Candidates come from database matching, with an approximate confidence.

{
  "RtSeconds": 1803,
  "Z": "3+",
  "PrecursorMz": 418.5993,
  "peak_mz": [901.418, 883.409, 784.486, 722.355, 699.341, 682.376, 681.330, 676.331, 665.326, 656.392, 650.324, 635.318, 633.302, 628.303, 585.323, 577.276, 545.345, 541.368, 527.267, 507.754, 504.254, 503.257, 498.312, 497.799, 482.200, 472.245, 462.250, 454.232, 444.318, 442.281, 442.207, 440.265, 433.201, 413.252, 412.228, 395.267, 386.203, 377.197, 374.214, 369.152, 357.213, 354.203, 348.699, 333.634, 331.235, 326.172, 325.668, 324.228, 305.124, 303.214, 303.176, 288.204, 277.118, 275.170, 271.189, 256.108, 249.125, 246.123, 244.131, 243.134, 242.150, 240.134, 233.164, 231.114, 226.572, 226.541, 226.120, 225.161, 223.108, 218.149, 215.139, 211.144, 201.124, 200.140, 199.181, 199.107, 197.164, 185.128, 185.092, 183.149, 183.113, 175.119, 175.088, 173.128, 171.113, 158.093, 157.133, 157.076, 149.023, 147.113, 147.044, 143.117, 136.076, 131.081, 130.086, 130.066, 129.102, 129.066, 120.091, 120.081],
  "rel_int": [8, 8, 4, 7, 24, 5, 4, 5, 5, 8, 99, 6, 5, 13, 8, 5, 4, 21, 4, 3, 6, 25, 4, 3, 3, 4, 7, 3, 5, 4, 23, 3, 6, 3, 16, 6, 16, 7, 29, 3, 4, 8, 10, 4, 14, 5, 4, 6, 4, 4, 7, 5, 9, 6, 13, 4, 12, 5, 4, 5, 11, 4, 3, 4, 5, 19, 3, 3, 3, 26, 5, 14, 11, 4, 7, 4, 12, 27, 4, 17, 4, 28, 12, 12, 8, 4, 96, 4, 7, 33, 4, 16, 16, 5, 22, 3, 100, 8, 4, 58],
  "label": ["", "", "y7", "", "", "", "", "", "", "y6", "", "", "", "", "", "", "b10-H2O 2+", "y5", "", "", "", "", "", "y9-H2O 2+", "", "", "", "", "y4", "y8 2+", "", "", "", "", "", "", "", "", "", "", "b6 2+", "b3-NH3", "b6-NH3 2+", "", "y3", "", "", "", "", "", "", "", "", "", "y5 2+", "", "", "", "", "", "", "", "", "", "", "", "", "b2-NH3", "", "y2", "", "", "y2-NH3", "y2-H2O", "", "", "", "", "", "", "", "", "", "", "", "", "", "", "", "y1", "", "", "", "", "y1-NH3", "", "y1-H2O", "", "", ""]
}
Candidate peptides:
1. KIEVKDPIIAK (99%)
Monoisotopic mass: 1252.7755 Da
Share of listed intensity explained: 25%
From protein: DNA-directed RNA polymerase specialized sigma subunit, sigma24 (Ferpe_1563, H9UDN7)
Order not fixed by the main ion series: K1-E3

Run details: The biological source of the sample is Fervidobacterium pennivorans DSM 9078. Recorded for this sample: strain: DSM 9078; genome: CP003260. Peptides were produced with trypsin as the protease. Acquisition instrument: Orbitrap Exploris 480.